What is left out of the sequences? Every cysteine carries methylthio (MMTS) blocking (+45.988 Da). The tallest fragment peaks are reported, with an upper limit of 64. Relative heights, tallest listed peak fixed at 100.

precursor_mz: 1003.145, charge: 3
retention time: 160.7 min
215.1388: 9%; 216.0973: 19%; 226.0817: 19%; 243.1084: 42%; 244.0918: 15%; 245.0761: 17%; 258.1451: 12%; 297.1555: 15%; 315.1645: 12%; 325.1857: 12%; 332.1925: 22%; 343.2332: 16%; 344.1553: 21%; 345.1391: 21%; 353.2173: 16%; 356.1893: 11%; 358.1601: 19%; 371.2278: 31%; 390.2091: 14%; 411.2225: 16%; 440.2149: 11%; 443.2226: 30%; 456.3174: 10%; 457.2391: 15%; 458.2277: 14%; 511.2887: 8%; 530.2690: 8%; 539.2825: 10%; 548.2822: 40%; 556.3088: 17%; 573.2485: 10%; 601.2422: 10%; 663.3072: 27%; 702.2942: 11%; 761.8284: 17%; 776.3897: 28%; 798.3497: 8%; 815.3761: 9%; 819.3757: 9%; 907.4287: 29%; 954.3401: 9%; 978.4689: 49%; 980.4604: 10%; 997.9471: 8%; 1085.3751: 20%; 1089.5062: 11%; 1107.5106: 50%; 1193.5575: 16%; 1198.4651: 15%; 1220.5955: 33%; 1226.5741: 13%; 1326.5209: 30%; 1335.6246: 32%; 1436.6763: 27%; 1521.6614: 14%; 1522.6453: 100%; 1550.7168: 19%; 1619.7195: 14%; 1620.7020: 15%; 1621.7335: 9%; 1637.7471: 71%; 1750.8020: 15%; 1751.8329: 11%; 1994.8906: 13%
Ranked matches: {"VTNQLTNEIDEISNTDIEAMLDHTYK": "99%"}
Modifications: none
Chemical formula: C127H203N33O49S
Explained intensity: 64%
Protein: Pentafunctional AROM polypeptide (ARO1, P08566)
Position in protein: 224-249
Precursor neutral mass: 3006.413 Da
Stretches of unproven order: V1-N3, T6-I9, D10-E11, T24-K26
Peak assignments:
m/z 215.1388: int LT
m/z 216.0973: int TN
m/z 226.0817: int NE-H2O
m/z 243.1084: int NQ
m/z 244.0918: int NE
m/z 245.0761: int DE
m/z 297.1555: b3-H2O
m/z 315.1645: b3
m/z 344.1553: int TNQ
m/z 345.1391: int TNE
m/z 356.1893: int NQL
m/z 358.1601: int EID
m/z 411.2225: y3
m/z 443.2226: b4
m/z 457.2391: int TNQL
m/z 530.2690: y4-H2O
m/z 539.2825: b5-NH3
m/z 548.2822: y4
m/z 556.3088: b5
m/z 663.3072: y5
m/z 776.3897: y6
m/z 819.3757: y14++
m/z 907.4287: y7
m/z 978.4689: y8
m/z 997.9471: y17++
m/z 1089.5062: y9-H2O
m/z 1107.5106: y9
m/z 1220.5955: y10
m/z 1226.5741: y21++
m/z 1335.6246: y11
m/z 1436.6763: y12
m/z 1550.7168: y13
m/z 1619.7195: y14-H2O
m/z 1620.7020: y14-NH3
m/z 1637.7471: y14
m/z 1750.8020: y15
m/z 1994.8906: y17

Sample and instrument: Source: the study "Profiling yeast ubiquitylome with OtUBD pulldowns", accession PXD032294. The specimen is from Saccharomyces cerevisiae. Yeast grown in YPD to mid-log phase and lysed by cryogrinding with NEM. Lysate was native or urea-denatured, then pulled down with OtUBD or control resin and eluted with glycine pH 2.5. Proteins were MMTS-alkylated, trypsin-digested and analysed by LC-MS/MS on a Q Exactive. Conditions of this sample: material: whole cell lysate, affinity pulldown eluate; medium: YPD; time: mid-exponential phase. Peptides were produced with trypsin as the protease. Note that the instrument was Q Exactive.